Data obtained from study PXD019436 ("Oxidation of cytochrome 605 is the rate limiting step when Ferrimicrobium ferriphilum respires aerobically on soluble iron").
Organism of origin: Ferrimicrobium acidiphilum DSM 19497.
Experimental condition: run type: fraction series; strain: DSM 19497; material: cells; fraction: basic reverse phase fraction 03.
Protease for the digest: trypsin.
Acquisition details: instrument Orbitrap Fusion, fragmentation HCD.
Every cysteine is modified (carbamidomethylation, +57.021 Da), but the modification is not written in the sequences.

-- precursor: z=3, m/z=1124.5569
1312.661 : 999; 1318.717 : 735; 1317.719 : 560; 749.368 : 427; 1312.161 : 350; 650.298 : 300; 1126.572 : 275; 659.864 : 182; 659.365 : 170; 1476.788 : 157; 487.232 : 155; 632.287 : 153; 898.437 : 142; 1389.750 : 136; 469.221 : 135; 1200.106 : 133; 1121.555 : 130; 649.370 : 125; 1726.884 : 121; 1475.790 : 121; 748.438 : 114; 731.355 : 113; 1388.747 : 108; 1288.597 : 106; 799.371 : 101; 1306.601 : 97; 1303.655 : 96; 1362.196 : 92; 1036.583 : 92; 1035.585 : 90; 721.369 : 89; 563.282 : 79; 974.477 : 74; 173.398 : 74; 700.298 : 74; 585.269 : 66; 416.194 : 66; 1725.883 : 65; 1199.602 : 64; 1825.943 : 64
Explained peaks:
| m/z | ion |
|---|---|
| 649.370 | y5 |
| 748.438 | y6 |
| 1035.585 | y9 |
| 1317.719 | y12 |
| 659.365 | y12 2+ |
| 1388.747 | y13 |
| 1475.790 | y14 |
| 1725.883 | y16 |
| 1199.602 | y22 2+ |
| 1312.161 | y25 2+ |
| 416.194 | b4 |
| 487.232 | b5 |
| 650.298 | b6 |
| 749.368 | b7 |
| 974.477 | b10 |
| 1121.555 | b11 |
| 1303.655 | y25-NH3 2+ |
| 469.221 | b5-H2O |
| 632.287 | b6-H2O |
| 731.355 | b7-H2O |
| 721.369 | a7 |
| 585.269 | int PGAFPD |
| 659.864 | y12 2+ isotope |
| 1036.583 | y9 isotope |
| 1200.106 | y22 2+ isotope |
| 1312.661 | y25 2+ isotope |
| 1318.717 | y12 isotope |
| 1389.750 | y13 isotope |
| 1476.788 | y14 isotope |
| 1726.884 | y16 isotope |
Proposed sequence: SAWAAYVPGAFPDN[Deamidated]VVSYSAPNASTVVFQLNK
Certainty: possible
Next best: SAWAAYVPGAFPDNVVSYSAPN[Deamidated]ASTVVFQLNK (unlikely)
Measured neutral mass: 3370.649 Da